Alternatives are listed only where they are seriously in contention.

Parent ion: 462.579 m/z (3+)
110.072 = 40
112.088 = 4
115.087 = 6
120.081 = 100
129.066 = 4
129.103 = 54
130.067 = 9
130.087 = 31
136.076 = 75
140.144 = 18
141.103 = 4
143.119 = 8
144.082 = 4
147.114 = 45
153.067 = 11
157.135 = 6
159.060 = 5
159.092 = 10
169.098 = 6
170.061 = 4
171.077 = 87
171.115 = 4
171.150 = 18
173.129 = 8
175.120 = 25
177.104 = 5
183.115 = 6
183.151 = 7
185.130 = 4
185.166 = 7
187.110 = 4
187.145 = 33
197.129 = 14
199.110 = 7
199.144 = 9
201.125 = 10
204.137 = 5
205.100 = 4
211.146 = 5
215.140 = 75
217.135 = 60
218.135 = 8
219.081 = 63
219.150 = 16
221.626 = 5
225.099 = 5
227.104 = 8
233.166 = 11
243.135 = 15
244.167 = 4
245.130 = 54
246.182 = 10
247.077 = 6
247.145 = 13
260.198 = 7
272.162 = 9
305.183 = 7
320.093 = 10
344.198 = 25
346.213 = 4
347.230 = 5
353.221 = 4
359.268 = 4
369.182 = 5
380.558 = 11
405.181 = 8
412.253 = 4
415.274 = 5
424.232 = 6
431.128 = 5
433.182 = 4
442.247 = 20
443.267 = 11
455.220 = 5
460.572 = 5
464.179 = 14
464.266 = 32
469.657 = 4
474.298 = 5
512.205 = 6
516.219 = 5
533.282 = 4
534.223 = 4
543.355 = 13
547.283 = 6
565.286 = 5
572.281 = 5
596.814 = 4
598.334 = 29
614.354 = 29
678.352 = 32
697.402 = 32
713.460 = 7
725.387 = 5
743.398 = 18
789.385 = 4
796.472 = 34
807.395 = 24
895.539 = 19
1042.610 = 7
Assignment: DMPFVVVGVHSAK
Posterior probability: 99%
Modifications: none
Molecular formula: C63H100N16O17S
Intensity explained: 36%
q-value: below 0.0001
Observed mass: 1384.715 Da
Order not fixed by the main ion series: D1-M2, G8-V9, S11-A12
Interpreted peaks: imm(H) 110.07; imm(F) 120.08; y1-H2O 129.10; y1-NH3 130.09; y1 147.11; y2-NH3 201.13; a2 219.08; y4(2+) 221.63; b2 247.08; y3 305.18; PFV internal 344.20; FVV internal 346.21; y11(3+) 380.56; y4-H2O 424.23; y4 442.25; PFVV internal 443.27; y6 598.33; y7 697.40; y8 796.47; y9 895.54; y10 1042.61

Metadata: Cleavage enzyme: trypsin. The peptide ions were fragmented by HCD.